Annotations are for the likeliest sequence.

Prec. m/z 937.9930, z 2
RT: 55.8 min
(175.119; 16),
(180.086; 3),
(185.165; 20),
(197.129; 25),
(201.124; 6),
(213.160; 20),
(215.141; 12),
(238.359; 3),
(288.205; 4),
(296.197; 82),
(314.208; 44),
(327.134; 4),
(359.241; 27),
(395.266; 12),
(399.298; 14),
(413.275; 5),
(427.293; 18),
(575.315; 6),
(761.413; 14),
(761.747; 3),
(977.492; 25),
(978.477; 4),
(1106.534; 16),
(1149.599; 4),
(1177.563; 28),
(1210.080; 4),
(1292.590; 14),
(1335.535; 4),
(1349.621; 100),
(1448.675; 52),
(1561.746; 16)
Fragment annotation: 175.119 is y1; 185.165 is internal VI-CO; 197.129 is b2-H2O; 201.124 is internal TV; 213.160 is internal VI; 215.141 is b2; 288.205 is y2; 296.197 is b3-H2O; 314.208 is b3; 359.241 is y3; 399.298 is a4; 413.275 is internal TVIV; 427.293 is b4; 575.315 is y5; 761.413 is y7; 977.492 is y9; 1106.534 is y10; 1177.563 is y11; 1292.590 is y12; 1349.621 is y13; 1448.675 is y14
Candidates: {"LTVIVGDAESESVTDALR": "almost certain"}
PTMs: none | Chemical formula: C79H135N21O31 | Cleavages seen: 13 of 17 | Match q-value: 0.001 | Organism: Sordaria macrospora | Order not fixed by the main ion series: L1-T2, S10-E11, S12-V13, T14-D15

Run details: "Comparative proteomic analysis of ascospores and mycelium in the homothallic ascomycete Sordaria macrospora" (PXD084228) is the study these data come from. Organism: Sordaria macrospora. The study compares the proteomes of wild-type Sordaria macrospora sexual spores (ascospores) and vegetative mycelium to understand spore stress resistance. Three biological replicates per stage were analysed by label-free quantitative LC-MS after gel fractionation of each sample. Conditions of this sample: genotype: wild type; medium: SWG medium. The digestion used trypsin. Peptides were fragmented with HCD and the spectra were recorded on Q Exactive HF.